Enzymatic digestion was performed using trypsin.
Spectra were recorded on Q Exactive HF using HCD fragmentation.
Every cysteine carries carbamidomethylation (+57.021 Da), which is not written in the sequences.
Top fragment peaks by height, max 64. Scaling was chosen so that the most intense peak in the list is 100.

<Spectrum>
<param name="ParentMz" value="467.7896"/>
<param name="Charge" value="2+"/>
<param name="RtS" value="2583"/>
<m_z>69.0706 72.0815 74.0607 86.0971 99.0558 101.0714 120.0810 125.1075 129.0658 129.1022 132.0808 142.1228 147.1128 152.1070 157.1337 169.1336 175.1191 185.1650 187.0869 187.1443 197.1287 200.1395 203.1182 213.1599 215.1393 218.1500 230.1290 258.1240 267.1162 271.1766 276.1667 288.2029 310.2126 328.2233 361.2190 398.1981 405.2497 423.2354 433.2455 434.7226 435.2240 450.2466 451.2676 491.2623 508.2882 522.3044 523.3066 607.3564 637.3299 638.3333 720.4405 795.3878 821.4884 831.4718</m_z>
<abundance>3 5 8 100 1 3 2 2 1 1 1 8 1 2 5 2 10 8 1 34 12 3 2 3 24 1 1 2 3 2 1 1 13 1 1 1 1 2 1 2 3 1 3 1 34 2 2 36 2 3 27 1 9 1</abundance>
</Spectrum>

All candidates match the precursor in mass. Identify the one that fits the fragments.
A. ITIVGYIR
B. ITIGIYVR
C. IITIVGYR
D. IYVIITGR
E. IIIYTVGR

Answer: A
Series b and y, matched ions: 9 for A, 6 for B, 4 for C, 2 for D and 2 for E.

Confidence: 99%
Annotated peaks: 72.08 is Imm-V, 74.06 is Imm-T, 86.10 is Imm-L/I, 175.12 is y1, 185.17 is int(IV-CO), 187.14 is a2, 197.13 is b2-H2O, 213.16 is int(IV), 215.14 is b2, 271.18 is y2-NH3, 288.20 is y2, 310.21 is b3-H2O, 328.22 is b3, 433.25 is int(IVGY), 451.27 is y3, 491.26 is y4-NH3, 508.29 is y4, 607.36 is y5, 720.44 is y6, 821.49 is y7